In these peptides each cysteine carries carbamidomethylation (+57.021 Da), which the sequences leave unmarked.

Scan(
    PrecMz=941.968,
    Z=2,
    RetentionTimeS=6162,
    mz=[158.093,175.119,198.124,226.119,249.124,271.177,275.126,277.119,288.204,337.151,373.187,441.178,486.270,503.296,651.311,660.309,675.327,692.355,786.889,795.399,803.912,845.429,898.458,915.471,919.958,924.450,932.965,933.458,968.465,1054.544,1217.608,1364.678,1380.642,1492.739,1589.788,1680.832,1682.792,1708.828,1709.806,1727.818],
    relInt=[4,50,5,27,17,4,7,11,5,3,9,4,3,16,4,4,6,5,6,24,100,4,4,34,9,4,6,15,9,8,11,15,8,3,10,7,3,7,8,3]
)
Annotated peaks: 158.093 y1-NH3; 175.119 y1; 198.124 internal PQ-CO; 226.119 internal PQ; 249.124 a2; 271.177 y2-NH3; 277.119 b2; 288.204 y2; 373.187 internal PQF; 486.270 y4-NH3; 503.296 y4; 692.355 internal PQFYR; 795.399 y12-NH3^2; 803.912 y12^2; 915.471 y7; 932.965 p-H2O^2; 933.458 p-NH3^2; 968.465 b7; 1054.544 y8-NH3; 1217.608 y9-NH3; 1364.678 y10-NH3; 1380.642 b10; 1492.739 y11-NH3; 1589.788 y12-NH3; 1708.828 b13
Best hit: FEPQFYRPWENTLR [high, 90%]
Formula: C89H123N23O23; Species: Bombyx mori; Measured neutral mass: 1881.921 Da; Specificity: one end was not made by the enzyme; Order not shown by the fragments: F1-E2, P3-R7, P8-E10, N11-T12

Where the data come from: The sample derives from Bombyx mori. Protease: trypsin. Spectra were recorded on Orbitrap Exploris 480 using HCD fragmentation.